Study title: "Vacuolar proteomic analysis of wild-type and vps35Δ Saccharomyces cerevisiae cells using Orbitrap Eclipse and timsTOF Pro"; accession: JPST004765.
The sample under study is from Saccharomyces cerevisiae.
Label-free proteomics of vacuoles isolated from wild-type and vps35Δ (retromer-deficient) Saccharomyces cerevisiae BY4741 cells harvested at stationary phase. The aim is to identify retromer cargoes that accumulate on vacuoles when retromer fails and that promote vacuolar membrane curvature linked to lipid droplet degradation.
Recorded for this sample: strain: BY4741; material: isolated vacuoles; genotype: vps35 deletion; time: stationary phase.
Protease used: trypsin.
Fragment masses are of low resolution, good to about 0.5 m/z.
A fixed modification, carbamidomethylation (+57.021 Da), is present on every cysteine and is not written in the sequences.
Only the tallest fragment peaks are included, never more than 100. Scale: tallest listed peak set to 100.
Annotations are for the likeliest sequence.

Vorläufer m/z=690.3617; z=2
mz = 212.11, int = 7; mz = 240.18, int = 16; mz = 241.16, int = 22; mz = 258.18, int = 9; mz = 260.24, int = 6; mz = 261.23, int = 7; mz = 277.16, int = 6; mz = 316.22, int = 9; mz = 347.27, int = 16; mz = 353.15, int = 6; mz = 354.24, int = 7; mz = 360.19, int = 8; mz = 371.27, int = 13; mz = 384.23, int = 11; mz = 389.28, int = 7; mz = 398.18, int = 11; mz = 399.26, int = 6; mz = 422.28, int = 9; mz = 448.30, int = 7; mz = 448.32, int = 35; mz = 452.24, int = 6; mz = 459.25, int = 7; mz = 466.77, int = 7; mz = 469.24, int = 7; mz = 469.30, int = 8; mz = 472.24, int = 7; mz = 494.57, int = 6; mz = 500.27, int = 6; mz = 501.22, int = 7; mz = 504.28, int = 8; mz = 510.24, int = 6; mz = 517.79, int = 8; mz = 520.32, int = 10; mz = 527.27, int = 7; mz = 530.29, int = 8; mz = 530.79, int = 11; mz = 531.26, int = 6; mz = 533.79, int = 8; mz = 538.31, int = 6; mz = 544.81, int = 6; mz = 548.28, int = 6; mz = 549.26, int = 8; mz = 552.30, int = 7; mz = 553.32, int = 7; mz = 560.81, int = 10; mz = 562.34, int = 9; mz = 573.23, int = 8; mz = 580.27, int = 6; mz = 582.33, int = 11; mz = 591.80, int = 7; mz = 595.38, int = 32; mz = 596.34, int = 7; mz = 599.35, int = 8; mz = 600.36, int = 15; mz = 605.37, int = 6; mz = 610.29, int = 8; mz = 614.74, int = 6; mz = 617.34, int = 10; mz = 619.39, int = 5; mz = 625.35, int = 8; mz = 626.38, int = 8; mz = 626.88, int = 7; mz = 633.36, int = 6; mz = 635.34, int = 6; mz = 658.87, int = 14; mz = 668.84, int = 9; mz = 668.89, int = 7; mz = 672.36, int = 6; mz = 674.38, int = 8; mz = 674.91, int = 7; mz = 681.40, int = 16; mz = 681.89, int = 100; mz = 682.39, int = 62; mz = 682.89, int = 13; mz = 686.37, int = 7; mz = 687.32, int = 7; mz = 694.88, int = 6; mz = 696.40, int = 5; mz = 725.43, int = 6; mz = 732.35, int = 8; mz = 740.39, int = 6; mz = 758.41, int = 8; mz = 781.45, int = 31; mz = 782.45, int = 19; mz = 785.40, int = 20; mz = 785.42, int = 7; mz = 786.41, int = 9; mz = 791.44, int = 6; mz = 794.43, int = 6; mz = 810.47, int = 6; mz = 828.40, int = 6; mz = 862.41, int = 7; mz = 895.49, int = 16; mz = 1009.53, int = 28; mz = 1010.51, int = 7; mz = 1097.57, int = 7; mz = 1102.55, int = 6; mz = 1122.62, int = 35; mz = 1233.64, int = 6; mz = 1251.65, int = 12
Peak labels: y10 at 1122.62 | y4 at 448.32 | y5 at 595.38 | y7 at 781.45 | y9 at 1009.53 | b2-17 at 241.16 | b7 at 785.40 | y7+i at 782.45 | y8 at 895.49 | y3 at 347.27 | b2-18 at 240.18 | p-18^2 at 681.40 | b3 at 371.27 | y11 at 1251.65 | b5-17 at 582.33 | b10^2 at 560.81 | b11^2 or y11-18^2 at 617.34 | b2 at 258.18 | b5 at 599.35 | b3-17 at 354.24 | y9+i at 1010.51 | y5+i at 596.34 | y2 at 260.24 | b10-18 at 1102.55
Match: KEINNGEFTSIK 99%
Modifications: none
Calculated monoisotopic mass: 1378.7092 Da
Precursor mass error: -0.3 ppm
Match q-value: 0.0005
From protein: Aspartyl aminopeptidase 4 (APE4, P38821)
Residues the ladder does not order: G6-E7, I11-K12